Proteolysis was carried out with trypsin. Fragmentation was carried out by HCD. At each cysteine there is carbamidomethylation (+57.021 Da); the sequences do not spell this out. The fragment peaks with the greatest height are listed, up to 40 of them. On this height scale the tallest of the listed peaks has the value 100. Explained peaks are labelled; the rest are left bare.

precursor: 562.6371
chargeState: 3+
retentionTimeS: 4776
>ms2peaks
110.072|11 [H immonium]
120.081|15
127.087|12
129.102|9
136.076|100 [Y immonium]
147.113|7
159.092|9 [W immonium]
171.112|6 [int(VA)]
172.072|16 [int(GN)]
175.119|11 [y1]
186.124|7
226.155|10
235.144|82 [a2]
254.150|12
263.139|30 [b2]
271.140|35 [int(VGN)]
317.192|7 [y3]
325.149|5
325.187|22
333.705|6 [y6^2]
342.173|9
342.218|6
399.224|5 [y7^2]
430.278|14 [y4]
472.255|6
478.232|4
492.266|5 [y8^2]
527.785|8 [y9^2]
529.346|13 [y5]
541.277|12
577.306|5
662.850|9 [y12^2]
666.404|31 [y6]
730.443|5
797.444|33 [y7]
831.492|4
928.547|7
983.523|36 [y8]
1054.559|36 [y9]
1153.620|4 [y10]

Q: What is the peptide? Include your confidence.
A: {"VYVGNVAWMHVLAAR": "99%"}

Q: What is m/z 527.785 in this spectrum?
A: What appears at m/z 527.785 is y9^2, namely the last 9 residues (AWMHVLAAR), charge 2+.